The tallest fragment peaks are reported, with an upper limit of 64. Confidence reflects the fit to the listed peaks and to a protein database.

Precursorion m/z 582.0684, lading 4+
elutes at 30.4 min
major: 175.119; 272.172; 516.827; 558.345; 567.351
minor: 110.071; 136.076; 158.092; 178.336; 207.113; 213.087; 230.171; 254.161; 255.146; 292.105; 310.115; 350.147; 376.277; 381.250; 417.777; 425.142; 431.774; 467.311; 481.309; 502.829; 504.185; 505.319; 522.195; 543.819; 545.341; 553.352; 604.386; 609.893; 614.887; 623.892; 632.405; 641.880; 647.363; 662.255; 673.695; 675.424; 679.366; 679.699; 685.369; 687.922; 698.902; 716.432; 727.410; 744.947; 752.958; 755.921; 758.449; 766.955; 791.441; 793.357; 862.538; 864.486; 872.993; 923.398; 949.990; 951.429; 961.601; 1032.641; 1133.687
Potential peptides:
1) (+229.16)-K(+229.16)SSTVATLQGTPDHGDPR, 99%
PTMs: a TMT 6/10/11-plex tag on the N-terminus and a TMT 6/10/11-plex tag on K1
Error: -1.9 ppm
Backbone bonds with an ion: 12 of 17
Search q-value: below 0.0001
Peaks accounted for: 110.071 [H immonium]; 158.092 [y1-NH3]; 175.119 [y1]; 213.087 [internal PD]; 230.171 [whole tag]; 254.161 [y2-H2O]; 255.146 [y2-NH3]; 272.172 [y2]; 310.115 [internal DHG]; 350.147 [internal PDH]; 381.250 [b3 2+]; 425.142 [internal DHGD]; 431.774 [b4 2+]; 481.309 [b5 2+]; 516.827 [b6 2+]; 522.195 [internal PDHGD]; 558.345 [b7-H2O 2+]; 567.351 [b7 2+]; 614.887 [b8-H2O 2+]; 623.892 [b8 2+]; 685.369 [b16 3+]; 687.922 [b9 2+]; 716.432 [b10 2+]; 758.449 [b11-NH3 2+]; 766.955 [b11 2+]; 793.357 [y7]; 862.538 [b4]; 864.486 [b13-NH3 2+]; 872.993 [b13 2+]; 951.429 [y9]; 961.601 [b5]; 1032.641 [b6]; 1133.687 [b7]

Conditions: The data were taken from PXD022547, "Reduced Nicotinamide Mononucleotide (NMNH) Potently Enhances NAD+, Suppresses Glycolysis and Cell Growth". The biological material was derived from Homo sapiens. The sample: material: cultured cells. The proteins underwent trypsin digestion. The instrument was Orbitrap Fusion Lumos, and the fragmentation method was HCD.